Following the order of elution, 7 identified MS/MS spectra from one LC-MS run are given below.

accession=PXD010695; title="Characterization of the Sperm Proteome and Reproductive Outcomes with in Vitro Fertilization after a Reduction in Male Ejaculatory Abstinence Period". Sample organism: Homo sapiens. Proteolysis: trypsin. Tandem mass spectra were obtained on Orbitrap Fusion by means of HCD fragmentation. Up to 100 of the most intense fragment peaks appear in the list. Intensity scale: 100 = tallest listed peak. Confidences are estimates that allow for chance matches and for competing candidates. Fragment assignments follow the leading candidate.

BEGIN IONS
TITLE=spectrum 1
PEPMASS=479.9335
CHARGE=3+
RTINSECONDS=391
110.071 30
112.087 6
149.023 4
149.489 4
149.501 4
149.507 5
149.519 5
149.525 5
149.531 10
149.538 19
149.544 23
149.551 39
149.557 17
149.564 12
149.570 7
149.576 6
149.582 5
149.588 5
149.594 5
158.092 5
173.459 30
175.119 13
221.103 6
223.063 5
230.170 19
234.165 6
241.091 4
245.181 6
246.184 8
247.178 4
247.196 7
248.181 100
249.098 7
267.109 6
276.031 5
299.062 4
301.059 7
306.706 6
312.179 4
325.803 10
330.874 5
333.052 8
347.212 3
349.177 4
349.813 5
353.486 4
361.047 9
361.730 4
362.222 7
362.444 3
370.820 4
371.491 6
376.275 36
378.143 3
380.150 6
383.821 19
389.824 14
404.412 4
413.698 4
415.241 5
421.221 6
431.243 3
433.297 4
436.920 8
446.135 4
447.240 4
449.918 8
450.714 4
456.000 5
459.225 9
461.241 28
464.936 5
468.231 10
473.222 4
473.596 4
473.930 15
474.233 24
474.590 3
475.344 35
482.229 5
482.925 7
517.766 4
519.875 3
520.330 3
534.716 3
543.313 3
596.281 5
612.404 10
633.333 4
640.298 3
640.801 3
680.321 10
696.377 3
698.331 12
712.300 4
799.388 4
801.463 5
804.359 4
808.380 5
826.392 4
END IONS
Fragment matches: 110.071 = Imm-H, 230.170 = intact tag, 306.706 = y3^2, 362.222 = y4-NH3^2, 376.275 = y1, 413.698 = b5^2, 473.222 = b6-H2O^2, 473.930 = precursor-H2O^3, 475.344 = y2, 482.229 = b6^2, 612.404 = y3, 680.321 = b4-H2O, 698.331 = b4, 808.380 = b5-H2O, 826.392 = b5
Suggested sequence: (+229.16)-EHSDQHVK(+229.16) (90%)
Theoretical neutral mass: 1436.7778 Da
Mass error: +0.6 ppm
Intensity explained: 22%
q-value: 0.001

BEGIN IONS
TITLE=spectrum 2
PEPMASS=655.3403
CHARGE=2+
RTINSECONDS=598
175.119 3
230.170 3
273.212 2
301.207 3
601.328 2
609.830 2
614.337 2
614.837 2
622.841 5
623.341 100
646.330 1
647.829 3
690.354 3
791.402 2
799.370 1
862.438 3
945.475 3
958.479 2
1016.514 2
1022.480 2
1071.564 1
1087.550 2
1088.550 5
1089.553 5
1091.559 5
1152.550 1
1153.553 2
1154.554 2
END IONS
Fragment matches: 175.119 = y1, 230.170 = intact tag, 273.212 = a1, 301.207 = b1, 623.341 = precursor-CH4SO^2, 646.330 = precursor-H2O^2, 690.354 = y7, 791.402 = y8, 862.438 = y9, 945.475 = y10-CH4SO, 958.479 = b9-CH4SO, 1022.480 = b9, 1071.564 = b10-CH4SO
Suggested sequence: (+229.16)-AM(+15.99)ATGSGSNLR (90%)
Theoretical neutral mass: 1308.6659 Da
Mass error: +0.1 ppm
Intensity explained: 77%
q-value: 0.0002

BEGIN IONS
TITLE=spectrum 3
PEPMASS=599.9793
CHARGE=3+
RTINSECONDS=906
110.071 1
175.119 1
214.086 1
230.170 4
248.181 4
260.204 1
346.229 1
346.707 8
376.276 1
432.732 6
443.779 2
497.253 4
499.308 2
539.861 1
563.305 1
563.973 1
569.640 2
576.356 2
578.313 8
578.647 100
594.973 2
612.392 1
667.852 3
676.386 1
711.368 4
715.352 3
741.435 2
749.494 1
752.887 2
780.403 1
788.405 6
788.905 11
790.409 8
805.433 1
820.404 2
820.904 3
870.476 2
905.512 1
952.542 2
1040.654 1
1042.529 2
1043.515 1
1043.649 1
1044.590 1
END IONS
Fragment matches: 175.119 = y1, 230.170 = intact tag, 346.707 = y3^2, 432.732 = y5^2, 497.253 = y6^2, 499.308 = b3-CH4SO, 563.305 = b3, 578.647 = precursor-CH4SO^3, 612.392 = b4-CH4SO, 667.852 = y9^2, 676.386 = b4, 711.368 = y10^2, 741.435 = b5-CH4SO, 790.409 = y4-NH3, 805.433 = b5, 870.476 = b6-CH4SO, 1042.529 = b8-CH4SO
Suggested sequence: (+229.16)-M(+15.99)SVIEEGDC(+57.02)K(+229.16)R (99%)
Theoretical neutral mass: 1796.9167 Da
Mass error: -0.3 ppm
Intensity explained: 69%
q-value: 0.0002

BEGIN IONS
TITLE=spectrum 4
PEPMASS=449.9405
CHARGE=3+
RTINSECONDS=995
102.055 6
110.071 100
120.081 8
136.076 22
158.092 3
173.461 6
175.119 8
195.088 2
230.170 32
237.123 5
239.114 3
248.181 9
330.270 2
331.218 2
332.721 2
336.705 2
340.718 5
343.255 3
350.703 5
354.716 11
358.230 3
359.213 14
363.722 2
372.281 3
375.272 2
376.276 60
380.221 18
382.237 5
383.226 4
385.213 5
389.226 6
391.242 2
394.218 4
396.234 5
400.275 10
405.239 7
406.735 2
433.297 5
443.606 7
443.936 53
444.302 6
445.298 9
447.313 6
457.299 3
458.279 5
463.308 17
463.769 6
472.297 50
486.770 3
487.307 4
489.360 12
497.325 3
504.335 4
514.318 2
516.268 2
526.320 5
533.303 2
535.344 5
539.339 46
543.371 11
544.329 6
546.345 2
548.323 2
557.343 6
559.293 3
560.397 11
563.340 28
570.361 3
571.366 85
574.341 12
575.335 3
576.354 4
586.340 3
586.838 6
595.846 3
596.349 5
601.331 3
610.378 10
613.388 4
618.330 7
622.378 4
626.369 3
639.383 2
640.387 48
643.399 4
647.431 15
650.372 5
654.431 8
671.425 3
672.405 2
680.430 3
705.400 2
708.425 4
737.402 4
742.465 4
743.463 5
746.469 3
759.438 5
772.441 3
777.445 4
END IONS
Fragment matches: 102.055 = Imm-E, 110.071 = Imm-H, 136.076 = Imm-Y, 230.170 = intact tag, 239.114 = internal HT, 331.218 = a1, 354.716 = b4^2, 359.213 = b1, 376.276 = y1, 380.221 = y4-H2O^2, 389.226 = y4^2, 396.234 = b5-H2O^2, 405.239 = b5^2, 443.936 = precursor-H2O^3, 444.302 = a2, 472.297 = b2, 486.770 = b6^2, 539.339 = y2, 543.371 = a3, 571.366 = b3, 622.378 = y3-H2O, 640.387 = y3, 680.430 = a4, 708.425 = b4, 759.438 = y4-H2O, 777.445 = y4
Suggested sequence: (+229.16)-ELVHTYK(+229.16) (99%)
Theoretical neutral mass: 1346.7964 Da
Mass error: +2.4 ppm
Intensity explained: 61%
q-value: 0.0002

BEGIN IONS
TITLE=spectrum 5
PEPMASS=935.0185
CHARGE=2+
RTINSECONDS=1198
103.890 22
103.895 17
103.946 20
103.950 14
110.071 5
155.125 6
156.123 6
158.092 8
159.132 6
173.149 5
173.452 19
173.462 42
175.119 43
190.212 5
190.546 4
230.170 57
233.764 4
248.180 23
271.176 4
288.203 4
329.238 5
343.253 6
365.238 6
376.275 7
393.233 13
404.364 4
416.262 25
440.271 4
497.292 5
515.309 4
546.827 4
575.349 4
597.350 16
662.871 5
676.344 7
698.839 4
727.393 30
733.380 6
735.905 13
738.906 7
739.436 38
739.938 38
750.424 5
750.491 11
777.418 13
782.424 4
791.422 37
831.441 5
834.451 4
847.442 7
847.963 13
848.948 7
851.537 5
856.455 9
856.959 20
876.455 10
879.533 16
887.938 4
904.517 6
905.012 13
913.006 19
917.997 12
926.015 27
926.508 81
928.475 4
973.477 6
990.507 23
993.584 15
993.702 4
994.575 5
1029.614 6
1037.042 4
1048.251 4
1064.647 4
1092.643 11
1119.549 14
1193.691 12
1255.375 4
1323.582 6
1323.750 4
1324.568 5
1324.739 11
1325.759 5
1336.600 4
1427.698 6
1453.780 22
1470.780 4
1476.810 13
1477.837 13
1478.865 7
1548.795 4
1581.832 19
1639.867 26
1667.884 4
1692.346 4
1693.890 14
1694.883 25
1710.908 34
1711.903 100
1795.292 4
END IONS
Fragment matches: 158.092 = y1-NH3, 175.119 = y1, 230.170 = intact tag, 271.176 = y2-NH3, 288.203 = y2, 365.238 = a1, 393.233 = b1, 416.262 = y3, 546.827 = b5^2, 597.350 = b6^2, 662.871 = b7^2, 676.344 = y5, 727.393 = b8^2, 738.906 = y10^2, 750.491 = b2, 782.424 = b9-H2O^2, 791.422 = b9^2, 847.963 = b10^2, 851.537 = a3, 876.455 = y7, 879.533 = b3, 926.015 = precursor-H2O^2, 926.508 = precursor-NH3^2, 973.477 = y8-NH3, 990.507 = y8, 993.584 = b4, 1064.647 = a5, 1092.643 = b5, 1119.549 = y9, 1193.691 = b6, 1324.739 = b7, 1453.780 = b8, 1476.810 = y10, 1581.832 = b9
Suggested sequence: (+229.16)-YK(+229.16)ENVTMEQLR (99%)
Theoretical neutral mass: 1868.0232 Da
Mass error: -0.4 ppm
Intensity explained: 44%
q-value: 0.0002

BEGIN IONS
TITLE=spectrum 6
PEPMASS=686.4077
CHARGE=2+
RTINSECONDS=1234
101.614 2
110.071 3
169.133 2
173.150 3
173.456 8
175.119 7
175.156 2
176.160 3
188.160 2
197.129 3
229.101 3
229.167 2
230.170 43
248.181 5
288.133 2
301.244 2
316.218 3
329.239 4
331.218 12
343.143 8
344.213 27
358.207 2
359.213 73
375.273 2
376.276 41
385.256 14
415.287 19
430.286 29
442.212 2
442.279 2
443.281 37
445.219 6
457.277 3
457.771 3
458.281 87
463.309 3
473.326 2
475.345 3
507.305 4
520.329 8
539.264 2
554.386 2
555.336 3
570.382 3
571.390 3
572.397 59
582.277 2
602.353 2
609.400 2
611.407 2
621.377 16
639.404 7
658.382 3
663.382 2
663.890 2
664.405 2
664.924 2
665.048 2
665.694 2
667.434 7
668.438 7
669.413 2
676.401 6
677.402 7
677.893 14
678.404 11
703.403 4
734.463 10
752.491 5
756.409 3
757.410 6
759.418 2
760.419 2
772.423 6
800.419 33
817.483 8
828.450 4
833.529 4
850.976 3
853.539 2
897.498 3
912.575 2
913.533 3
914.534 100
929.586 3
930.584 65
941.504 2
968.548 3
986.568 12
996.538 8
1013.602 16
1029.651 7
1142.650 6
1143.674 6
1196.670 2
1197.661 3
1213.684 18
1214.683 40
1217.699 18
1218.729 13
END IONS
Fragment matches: 169.133 = internal VP-CO, 197.129 = internal VP, 229.101 = internal PM, 230.170 = intact tag, 331.218 = a1, 343.143 = internal PMN, 359.213 = b1, 376.276 = y1, 430.286 = a2, 442.212 = internal VPMN, 457.771 = y6^2, 458.281 = b2, 475.345 = y2, 507.305 = y7^2, 539.264 = internal PMNPV, 554.386 = y3-H2O, 555.336 = b3, 572.397 = y3, 669.413 = y4-NH3, 677.402 = precursor-H2O^2, 677.893 = precursor-NH3^2, 772.423 = a5, 800.419 = b5, 817.483 = y5, 914.534 = y6, 968.548 = a7, 996.538 = b7, 1013.602 = y7
Suggested sequence: (+229.16)-EVPMNPVK(+229.16) (99%)
Theoretical neutral mass: 1370.7998 Da
Mass error: +0.8 ppm
Intensity explained: 53%
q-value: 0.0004
Probable co-eluting peptide: (+229.16)-NVPVITGSK(+229.16) [z=2] - 443.281 = b2, 463.309 = y2, 520.329 = y3, 621.377 = y4, 639.404 = b4, 734.463 = y5, 752.491 = b5, 833.529 = y6, 853.539 = b6, 930.584 = y7, 1029.651 = y8

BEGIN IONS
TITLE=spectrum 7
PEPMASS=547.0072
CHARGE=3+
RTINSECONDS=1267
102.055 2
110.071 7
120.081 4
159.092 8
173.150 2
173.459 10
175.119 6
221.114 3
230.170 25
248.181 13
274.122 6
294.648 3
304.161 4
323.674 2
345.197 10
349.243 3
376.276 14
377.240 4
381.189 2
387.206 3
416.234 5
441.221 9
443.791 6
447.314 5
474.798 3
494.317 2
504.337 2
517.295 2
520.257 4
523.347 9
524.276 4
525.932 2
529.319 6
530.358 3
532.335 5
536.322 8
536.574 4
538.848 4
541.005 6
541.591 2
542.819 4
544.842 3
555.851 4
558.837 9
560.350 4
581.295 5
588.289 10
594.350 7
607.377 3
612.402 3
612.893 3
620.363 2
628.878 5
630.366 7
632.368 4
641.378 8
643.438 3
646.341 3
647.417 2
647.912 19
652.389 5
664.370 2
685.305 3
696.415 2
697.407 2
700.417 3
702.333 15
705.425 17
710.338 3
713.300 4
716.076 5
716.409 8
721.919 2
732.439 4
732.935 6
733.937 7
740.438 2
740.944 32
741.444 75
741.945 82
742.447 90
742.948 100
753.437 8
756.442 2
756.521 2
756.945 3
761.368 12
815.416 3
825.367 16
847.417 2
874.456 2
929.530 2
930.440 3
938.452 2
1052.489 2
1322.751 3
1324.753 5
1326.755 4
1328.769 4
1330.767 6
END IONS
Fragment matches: 102.055 = Imm-E, 120.081 = Imm-F, 230.170 = intact tag, 345.197 = b1, 376.276 = y1, 416.234 = b2, 443.791 = b4^2, 494.317 = b5^2, 523.347 = y2, 529.319 = b3, 541.005 = precursor-H2O^3, 555.851 = y5^2, 558.837 = b6^2, 632.368 = b7^2, 647.912 = y7^2, 652.389 = y3, 753.437 = y4
Suggested sequence: (+229.16)-DALK(+229.16)TEFK(+229.16) (90%)
Theoretical neutral mass: 1637.9961 Da
Mass error: +2.2 ppm
Intensity explained: 16%
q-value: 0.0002